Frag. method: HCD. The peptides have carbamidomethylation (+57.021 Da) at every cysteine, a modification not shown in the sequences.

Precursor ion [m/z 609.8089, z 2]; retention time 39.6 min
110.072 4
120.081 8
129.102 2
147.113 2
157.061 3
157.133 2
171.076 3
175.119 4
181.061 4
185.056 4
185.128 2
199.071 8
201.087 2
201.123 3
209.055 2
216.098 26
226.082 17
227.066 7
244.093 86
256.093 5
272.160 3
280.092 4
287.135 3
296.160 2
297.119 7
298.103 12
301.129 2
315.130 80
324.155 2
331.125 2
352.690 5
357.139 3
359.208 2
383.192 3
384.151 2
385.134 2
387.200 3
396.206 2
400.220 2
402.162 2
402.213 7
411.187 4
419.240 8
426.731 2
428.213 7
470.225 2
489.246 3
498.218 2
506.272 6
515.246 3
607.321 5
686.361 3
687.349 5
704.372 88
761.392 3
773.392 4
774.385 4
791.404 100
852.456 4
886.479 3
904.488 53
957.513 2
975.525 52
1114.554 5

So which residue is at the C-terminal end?
Arginine (R)

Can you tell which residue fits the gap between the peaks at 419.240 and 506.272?
The gap equals 87.032 and corresponds to serine (S), which has a residue mass of 87.032.

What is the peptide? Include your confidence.
1. NEALSPTSPFR - 99%

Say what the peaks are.
y7	791.404
y6	704.372
b2	244.093
b3	315.130
y8	904.488
y9	975.525
a2	216.098
b2-H2O	226.082
b3-NH3	298.103
immonium F	120.081
y3	419.240
y3-NH3	402.213
b4	428.213
b2-NH3	227.066
b3-H2O	297.119
y4	506.272
y6-NH3	687.349
y5	607.321
y6++	352.690
y1	175.119
b4-NH3	411.187
y7-NH3	774.385
y7-H2O	773.392
b5	515.246
a3	287.135
y8-H2O	886.479
int ALS	272.160
int PTSP	383.192
y6-H2O	686.361
int LS	201.123
y4-NH3	489.246
y7-H2O++	387.200
b5-NH3	498.218
int AL	185.128
y7++	396.206
int AL-CO	157.133
int EA	201.087
y9-H2O	957.513
a4	400.220

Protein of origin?
Proline and serine-rich protein 2 (PROSER2, Q86WR7), residues 208 to 218.

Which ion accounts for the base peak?
At m/z 791.404: y7, corresponding to the last 7 residues (SPTSPFR), charge 1+.

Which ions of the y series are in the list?
y1, y3, y4, y5, y6, y7, y8 and y9.